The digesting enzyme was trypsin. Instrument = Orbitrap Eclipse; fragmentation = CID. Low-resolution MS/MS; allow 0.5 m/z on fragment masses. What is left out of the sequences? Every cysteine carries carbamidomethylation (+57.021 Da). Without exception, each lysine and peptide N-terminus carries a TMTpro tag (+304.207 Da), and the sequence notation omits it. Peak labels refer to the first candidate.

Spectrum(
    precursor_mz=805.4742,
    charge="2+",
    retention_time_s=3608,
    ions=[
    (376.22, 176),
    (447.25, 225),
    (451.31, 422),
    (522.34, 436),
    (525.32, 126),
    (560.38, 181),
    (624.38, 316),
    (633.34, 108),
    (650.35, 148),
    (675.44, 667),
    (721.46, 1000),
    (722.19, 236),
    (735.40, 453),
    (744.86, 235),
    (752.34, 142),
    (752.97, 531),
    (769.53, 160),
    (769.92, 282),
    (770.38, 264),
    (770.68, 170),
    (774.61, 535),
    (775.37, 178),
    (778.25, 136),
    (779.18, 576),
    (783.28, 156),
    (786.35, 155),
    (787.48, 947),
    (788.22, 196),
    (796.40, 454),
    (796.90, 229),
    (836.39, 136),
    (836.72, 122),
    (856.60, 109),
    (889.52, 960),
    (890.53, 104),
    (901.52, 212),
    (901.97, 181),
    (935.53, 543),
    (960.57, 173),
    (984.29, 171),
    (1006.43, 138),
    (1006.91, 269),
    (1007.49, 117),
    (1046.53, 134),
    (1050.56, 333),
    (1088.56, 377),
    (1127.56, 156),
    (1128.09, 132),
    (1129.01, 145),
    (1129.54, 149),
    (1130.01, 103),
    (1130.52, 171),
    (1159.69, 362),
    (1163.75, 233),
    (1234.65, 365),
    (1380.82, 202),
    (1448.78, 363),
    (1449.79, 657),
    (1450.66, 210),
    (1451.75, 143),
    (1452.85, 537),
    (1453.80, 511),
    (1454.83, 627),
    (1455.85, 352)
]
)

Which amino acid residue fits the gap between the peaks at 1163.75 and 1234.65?
Taking the difference yields 70.90, in agreement with alanine (A), residue mass 71.04.

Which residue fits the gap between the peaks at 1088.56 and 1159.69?
The spacing comes out at 71.13. That corresponds to alanine (A), residue mass 71.04.

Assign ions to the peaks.
| m/z | ion |
|---|---|
| 376.22 | b1 |
| 447.25 | b2 |
| 451.31 | y1 |
| 522.34 | y2 |
| 560.38 | b3 |
| 633.34 | y3-17 |
| 650.35 | y3 |
| 675.44 | b4 |
| 721.46 | y4 |
| 796.40 | prec-18(2+) |
| 836.39 | y5 |
| 889.52 | b6 |
| 890.53 | b6 isotope |
| 935.53 | y6 |
| 960.57 | b7 |
| 1050.56 | y7 |
| 1088.56 | b8 |
| 1159.69 | b9 |
| 1163.75 | y8 |
| 1234.65 | y9 |

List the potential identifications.
AALDVDAQAK
ID confidence: high

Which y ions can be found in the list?
y1, y2, y3, y4, y5, y6, y7, y8 and y9.

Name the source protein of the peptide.
Glutamyl-tRNA reductase (hemA, A0A291QDA0), residues 21 to 30.

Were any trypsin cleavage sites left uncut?
Zero.